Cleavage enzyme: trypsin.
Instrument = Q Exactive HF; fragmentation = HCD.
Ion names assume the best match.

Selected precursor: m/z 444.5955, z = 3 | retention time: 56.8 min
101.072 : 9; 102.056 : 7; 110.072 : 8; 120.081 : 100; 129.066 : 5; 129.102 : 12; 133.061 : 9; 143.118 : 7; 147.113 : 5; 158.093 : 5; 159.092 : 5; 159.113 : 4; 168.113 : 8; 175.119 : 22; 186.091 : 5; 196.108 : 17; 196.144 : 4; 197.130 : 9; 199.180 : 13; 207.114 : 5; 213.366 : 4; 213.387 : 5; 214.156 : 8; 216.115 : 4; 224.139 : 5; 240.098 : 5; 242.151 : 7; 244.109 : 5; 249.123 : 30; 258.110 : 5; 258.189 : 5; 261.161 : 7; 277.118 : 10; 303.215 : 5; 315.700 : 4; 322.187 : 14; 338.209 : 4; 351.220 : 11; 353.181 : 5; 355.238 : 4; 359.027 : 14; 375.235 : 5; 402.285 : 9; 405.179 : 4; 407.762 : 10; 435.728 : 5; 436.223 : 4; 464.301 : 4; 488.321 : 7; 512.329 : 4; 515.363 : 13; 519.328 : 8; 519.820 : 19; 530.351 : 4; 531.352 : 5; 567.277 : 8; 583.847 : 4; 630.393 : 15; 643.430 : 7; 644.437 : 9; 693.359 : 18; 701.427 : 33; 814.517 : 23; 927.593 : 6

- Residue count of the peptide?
  Residues: 11.

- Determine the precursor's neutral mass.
  1330.765 Da = 3 × (m/z − 1.00728).

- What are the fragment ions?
  175.12: y1 +R
303.22: y2 +K
402.29: y3 +V
515.36: y4 +L
258.19: y4++
630.39: y5 +D
315.70: y5++
701.43: y6 +A
351.22: y6++
814.52: y7 +I
407.76: y7++
927.59: y8 +L
464.30: y8++
277.12: b2 +FE
405.18: b3 +Q
158.09: y1-NH3
519.33: y9-H2O++
519.82: y9-NH3++
583.85: y10-H2O++
249.12: a2
214.16: internal QL-CO
240.10: internal EQ-H2O
242.15: internal QL
258.11: internal EQ
101.07: immonium Q
102.06: immonium E
120.08: immonium F

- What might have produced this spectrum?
  FEQLIADLVKR (secure)

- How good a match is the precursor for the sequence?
  Computed m/z 444.5942, giving +2.8 ppm error.

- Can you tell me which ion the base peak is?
  You are looking at immonium F at m/z 120.081, which corresponds to the immonium ion of phenylalanine.

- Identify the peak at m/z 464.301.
  Peak m/z 464.301 -> y8++: the last 8 residues (LIADLVKR), charge 2+.